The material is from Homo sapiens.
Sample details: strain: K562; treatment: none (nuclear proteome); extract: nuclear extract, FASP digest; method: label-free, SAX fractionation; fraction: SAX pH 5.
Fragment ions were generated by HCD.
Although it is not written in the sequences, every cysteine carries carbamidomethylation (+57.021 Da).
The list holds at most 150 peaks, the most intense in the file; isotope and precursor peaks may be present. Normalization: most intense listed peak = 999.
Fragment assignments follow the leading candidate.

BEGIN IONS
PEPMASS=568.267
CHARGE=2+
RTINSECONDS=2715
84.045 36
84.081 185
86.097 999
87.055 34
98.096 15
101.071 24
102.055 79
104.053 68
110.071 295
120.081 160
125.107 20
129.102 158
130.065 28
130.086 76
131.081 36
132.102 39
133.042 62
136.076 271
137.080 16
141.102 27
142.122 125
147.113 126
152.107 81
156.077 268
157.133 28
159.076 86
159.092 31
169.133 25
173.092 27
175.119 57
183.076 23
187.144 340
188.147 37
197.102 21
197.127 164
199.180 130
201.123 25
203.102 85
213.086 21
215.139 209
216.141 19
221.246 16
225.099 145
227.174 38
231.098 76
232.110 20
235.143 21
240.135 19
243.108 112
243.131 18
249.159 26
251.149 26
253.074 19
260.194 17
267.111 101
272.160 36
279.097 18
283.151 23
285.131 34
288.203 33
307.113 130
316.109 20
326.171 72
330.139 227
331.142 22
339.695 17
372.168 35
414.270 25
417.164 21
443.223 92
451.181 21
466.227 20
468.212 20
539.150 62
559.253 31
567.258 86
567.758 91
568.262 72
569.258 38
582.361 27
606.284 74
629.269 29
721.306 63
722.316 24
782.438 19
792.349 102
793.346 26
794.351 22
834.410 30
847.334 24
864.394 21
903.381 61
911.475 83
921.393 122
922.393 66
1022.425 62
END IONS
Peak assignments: y1 at 156.077; y2 at 243.108; y3 at 330.139; y4 at 443.223; y5 at 606.284; y6 at 721.306; y7 at 792.349; y8 at 921.393; y9 at 1022.425; b2 at 215.139; y2-H2O at 225.099; y8-H2O at 903.381; b2-H2O at 197.127; b3-H2O at 326.171; a2 at 187.144; prec-H2O++ at 559.253; prec++ at 568.262; internal LS at 201.123; internal TE-CO at 203.102; internal TE-H2O at 213.086; internal TE at 231.098; internal DY at 279.097; immonium E-H2O at 84.045; immonium L/I at 86.097; immonium E at 102.055; immonium H at 110.071; immonium Y at 136.076; immonium Y isotope at 137.080; a2 isotope at 188.147; b2 isotope at 216.141; y3 isotope at 331.142; y6 isotope at 722.316; y7 isotope at 793.346; y7 2nd isotope at 794.351; y8 isotope at 922.393
Best hit: LTEADYLSSH
Estimated confidence: 99%
Formula: C49H74N12O19
Explained intensity: 60%
Species: Homo sapiens
Order not fixed by the main ion series: none